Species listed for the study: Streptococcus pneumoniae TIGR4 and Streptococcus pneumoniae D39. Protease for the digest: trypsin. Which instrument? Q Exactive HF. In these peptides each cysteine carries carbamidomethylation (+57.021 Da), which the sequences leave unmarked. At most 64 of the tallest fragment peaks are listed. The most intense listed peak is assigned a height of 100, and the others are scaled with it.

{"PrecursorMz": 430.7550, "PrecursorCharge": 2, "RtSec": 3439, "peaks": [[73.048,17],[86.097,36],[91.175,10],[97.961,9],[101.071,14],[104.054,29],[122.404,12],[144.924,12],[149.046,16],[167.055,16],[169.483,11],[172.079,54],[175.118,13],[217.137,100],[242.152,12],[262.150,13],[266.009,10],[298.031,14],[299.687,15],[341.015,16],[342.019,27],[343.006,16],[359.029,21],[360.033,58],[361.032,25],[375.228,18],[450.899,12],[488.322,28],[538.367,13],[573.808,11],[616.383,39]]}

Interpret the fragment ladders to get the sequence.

The 2+ precursor ion, m/z 430.7550, has neutral mass 859.495 Da.

y series from the C-terminal end, starting value H2O + H+ (19.018):
y1 175.118: +156.100 = R
y2 262.150: +87.032 = S
y3 375.228: +113.078 = L/I
y4 488.322: +113.094 = L/I
y5 616.383: +128.061 = Q
Beyond the last y ion, up to the whole peptide (MH+): 244.12 = a mass that would fit F + P, or L/I + M

So far the sequence reads (244.12 Da)QLLSR, with masses in place of the unread parts. Leu and Ile weigh the same, so both are written L.

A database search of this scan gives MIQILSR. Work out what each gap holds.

244.12 Da is MI, whose residues add up to 244.125.
Peptide mass: 859.495 Da (calculated).

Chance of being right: 99%
Peak identities:
- 217.137: a2
- 616.383: y5
- 86.097: imm(L/I)
- 104.054: imm(M)
- 488.322: y4
- 375.228: y3
- 299.687: y5-H2O++
- 101.071: imm(Q)
- 175.118: y1
- 262.150: y2